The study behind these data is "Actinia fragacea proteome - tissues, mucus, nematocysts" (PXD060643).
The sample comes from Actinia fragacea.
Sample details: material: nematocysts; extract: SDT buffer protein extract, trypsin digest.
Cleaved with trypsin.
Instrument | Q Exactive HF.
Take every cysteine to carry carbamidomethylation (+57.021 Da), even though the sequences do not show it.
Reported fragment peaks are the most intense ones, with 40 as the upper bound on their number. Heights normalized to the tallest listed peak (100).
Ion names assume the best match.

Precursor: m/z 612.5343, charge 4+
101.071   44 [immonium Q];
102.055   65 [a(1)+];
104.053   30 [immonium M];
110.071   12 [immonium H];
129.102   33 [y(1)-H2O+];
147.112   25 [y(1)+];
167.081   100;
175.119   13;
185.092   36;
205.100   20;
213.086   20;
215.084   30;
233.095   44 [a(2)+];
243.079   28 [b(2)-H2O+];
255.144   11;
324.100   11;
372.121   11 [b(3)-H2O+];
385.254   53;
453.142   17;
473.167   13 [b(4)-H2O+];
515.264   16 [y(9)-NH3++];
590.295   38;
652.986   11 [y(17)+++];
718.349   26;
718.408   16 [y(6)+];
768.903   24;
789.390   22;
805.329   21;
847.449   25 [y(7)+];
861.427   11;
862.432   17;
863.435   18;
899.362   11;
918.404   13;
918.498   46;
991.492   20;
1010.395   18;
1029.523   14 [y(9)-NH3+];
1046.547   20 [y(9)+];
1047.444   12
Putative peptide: EMETMQQHSDALQAENSKLEK 90%
Modified residues: none
Formula: C99H163N29O39S2
Theoretical neutral mass: 2446.1104 Da
Source protein: Myosin-10-like (LOC116307794, A0A6P8J216)
Position in protein: 1388-1408